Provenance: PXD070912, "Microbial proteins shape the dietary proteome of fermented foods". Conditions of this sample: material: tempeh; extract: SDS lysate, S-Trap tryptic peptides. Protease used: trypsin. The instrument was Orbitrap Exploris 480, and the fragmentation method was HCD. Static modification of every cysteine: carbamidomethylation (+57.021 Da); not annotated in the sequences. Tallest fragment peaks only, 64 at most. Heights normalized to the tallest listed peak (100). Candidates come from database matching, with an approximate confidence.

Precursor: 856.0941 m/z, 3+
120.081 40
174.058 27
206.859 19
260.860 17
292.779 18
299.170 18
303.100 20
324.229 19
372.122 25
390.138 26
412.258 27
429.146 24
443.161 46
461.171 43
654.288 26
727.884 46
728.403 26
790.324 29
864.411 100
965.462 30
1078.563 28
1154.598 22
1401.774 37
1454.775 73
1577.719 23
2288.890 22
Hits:
* [Acetyl]-MESASELVEFPLLLTPIDSNYR [90%]
Precursor error: -2.6 ppm
Cleavages seen: 10 of 21
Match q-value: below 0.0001
Precursor neutral mass: 2565.260 Da
Ion assignments:
864.41: y7
443.16: b4-H2O
461.17: b4
120.08: immonium F
1401.77: y12
965.46: y8
790.32: b7
1078.56: y9
174.06: b1
654.29: y5
390.14: b3
372.12: b3-H2O
303.10: b2
324.23: int PLL